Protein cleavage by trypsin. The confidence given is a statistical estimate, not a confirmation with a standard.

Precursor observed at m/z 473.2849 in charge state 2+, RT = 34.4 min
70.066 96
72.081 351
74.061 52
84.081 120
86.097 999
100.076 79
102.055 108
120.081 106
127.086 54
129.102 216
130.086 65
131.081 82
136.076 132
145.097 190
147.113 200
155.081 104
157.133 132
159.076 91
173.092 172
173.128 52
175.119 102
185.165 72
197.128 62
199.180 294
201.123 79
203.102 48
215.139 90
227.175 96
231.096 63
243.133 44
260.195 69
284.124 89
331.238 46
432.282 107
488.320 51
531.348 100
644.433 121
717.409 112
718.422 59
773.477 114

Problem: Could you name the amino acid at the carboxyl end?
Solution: Lysine (K)

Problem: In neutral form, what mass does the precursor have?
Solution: Multiplying (m/z − 1.00728) by 2 gives a neutral mass of 944.555 Da.

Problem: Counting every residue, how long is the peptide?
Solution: Peptide length = 9 residues.

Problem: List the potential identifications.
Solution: ATELVTALK
Probability correct: 0.99

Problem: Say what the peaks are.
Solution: imm. L/I at 86.097; imm. V at 72.081; y1-H2O at 129.102; y1 at 147.113; a2 at 145.097; b2 at 173.092; y6 at 644.433; imm. K-NH3 at 84.081; y7 at 773.477; imm. E at 102.055; y4 at 432.282; b2-H2O at 155.081; y5 at 531.348; EL-CO internal at 215.139; b3-H2O at 284.124; VT internal at 201.123; y2 at 260.195; y1-NH3 at 130.086; TE internal at 231.096; VT-CO internal at 173.128; imm. T at 74.061; TE-CO internal at 203.102; y3 at 331.238; EL internal at 243.133

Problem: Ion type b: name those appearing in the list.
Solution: b2.

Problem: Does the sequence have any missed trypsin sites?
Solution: No missed cleavages.

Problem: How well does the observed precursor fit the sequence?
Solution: Since the calculated m/z is 473.2844, the error works out to +1.1 ppm.